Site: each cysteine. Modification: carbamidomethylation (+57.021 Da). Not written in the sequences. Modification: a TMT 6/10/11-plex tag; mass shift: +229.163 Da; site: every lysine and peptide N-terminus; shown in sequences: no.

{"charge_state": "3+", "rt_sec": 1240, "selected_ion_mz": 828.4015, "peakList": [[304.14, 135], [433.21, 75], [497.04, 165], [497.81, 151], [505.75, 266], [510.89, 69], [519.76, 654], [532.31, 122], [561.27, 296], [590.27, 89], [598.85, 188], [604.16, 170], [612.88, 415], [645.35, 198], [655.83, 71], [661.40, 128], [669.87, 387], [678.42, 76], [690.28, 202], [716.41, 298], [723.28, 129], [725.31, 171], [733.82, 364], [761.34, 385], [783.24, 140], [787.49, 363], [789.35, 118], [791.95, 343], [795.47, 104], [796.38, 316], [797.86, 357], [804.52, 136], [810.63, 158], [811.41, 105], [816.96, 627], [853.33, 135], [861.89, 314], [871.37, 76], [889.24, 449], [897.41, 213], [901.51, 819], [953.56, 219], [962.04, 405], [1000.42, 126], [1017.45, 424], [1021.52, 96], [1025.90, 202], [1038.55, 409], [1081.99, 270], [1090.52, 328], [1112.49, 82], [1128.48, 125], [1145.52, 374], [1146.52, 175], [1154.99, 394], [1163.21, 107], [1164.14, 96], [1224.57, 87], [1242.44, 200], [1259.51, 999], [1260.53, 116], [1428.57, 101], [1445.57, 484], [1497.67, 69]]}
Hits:
#1 SSQLAANHWNQQQAEQEER - near certain, 99%
Mods: only the fixed ones
Elemental formula: C100[13C]4H160N33[15N]O37
Precursor error: +1.6 ppm
Explained intensity: 74%
Backbone bonds with an ion: 16 of 18
Source protein: Regulator of nonsense transcripts 2 (UPF2, Q9HAU5)
Protein positions: 1191-1209
Species: Homo sapiens
Precursor neutral mass: 2482.183 Da
Residues whose order the peaks leave open: S1-Q3
Peak labels:
m/z 304.14: y2
m/z 433.21: y3
m/z 561.27: y4
m/z 690.28: y5
m/z 761.34: y6
m/z 1017.45: y8
m/z 1145.52: y9
m/z 1259.51: y10
m/z 1445.57: y11
m/z 791.95: y12^2
m/z 590.27: y14^3
m/z 532.31: b3
m/z 645.35: b4
m/z 716.41: b5
m/z 787.49: b6
m/z 901.51: b7
m/z 1038.55: b8
m/z 519.76: b8^2
m/z 1224.57: b9
m/z 612.88: b9^2
m/z 669.87: b10^2
m/z 733.82: b11^2
m/z 797.86: b12^2
m/z 861.89: b13^2
m/z 897.41: b14^2
m/z 962.04: b15^2
m/z 1025.90: b16^2
m/z 1090.52: b17^2
m/z 1154.99: b18^2
m/z 871.37: y7-H2O
m/z 1000.42: y8-NH3
m/z 1128.48: y9-NH3
m/z 1428.57: y11-NH3
m/z 1021.52: b8-NH3
m/z 510.89: b8-H2O^2
m/z 723.28: y11^2 or y18^3
m/z 725.31: b11-NH3^2 or b11-H2O^2
m/z 789.35: b12-NH3^2 or b12-H2O^2
m/z 1081.99: b17-NH3^2 or b17-H2O^2
m/z 1146.52: y9+i
m/z 1260.53: y10+i

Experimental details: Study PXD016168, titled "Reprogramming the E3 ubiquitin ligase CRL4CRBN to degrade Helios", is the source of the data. The material is from Homo sapiens. Sample details: run type: fraction series; strain: Jurkat; material: cells; health: T-cell acute lymphoblastic leukemia cell line; time: 4 hours; tmt channels: vehicle (DMSO) x3, ALV1 1 µM, ALV2 1 µM; fraction: 3. Digestion was done with trypsin. These are CID spectra acquired on Orbitrap Fusion Lumos. MS2 resolution: low (0.5 m/z tolerance).